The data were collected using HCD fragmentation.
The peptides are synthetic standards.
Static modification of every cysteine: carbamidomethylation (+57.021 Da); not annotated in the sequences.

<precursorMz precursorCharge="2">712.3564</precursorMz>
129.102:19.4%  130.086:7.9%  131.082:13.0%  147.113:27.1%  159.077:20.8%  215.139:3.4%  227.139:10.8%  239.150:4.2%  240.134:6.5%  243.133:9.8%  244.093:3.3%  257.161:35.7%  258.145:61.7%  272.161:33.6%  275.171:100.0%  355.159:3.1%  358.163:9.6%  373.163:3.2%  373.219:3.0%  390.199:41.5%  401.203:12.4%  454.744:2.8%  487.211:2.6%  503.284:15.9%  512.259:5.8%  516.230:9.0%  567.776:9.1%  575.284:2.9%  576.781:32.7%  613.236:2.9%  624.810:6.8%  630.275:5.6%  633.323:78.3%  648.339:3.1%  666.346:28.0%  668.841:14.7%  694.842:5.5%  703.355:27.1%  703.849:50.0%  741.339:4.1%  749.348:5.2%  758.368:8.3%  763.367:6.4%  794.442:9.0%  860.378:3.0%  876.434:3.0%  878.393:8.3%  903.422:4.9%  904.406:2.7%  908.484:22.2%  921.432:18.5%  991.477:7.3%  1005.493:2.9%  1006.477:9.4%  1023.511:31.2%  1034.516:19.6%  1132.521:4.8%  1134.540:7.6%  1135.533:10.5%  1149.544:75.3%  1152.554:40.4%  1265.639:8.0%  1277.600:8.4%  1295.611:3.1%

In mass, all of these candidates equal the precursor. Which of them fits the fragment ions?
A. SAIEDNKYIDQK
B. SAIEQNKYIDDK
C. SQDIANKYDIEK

A, i.e. SAIEDNKYIDQK.

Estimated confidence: 99%
Peaks accounted for: 147.11 [y1] | 275.17 [y2] | 390.20 [y3] | 503.28 [y4] | 666.35 [y5] | 794.44 [y6] | 908.48 [y7] | 454.74 [y7^2] | 1023.51 [y8] | 512.26 [y8^2] | 1152.55 [y9] | 576.78 [y9^2] | 1265.64 [y10] | 633.32 [y10^2] | 668.84 [y11^2] | 159.08 [b2] | 272.16 [b3] | 401.20 [b4] | 516.23 [b5] | 630.28 [b6] | 758.37 [b7] | 921.43 [b8] | 1034.52 [b9] | 1149.54 [b10] | 1277.60 [b11] | 129.10 [y1-H2O] | 130.09 [y1-NH3] | 257.16 [y2-H2O] | 258.15 [y2-NH3] | 648.34 [y5-H2O] | 1005.49 [y8-H2O] | 1006.48 [y8-NH3] | 1134.54 [y9-H2O] | 1135.53 [y9-NH3] | 567.78 [y9-H2O^2] | 624.81 [y10-NH3^2] | 741.34 [b7-NH3] | 903.42 [b8-H2O] | 904.41 [b8-NH3] | 1132.52 [b10-NH3] | 131.08 [a2] | 703.36 [prec-H2O^2] | 703.85 [prec-NH3^2] | 215.14 [int IE-CO] | 243.13 [int IE] | 244.09 [int DQ] | 358.16 [int IED]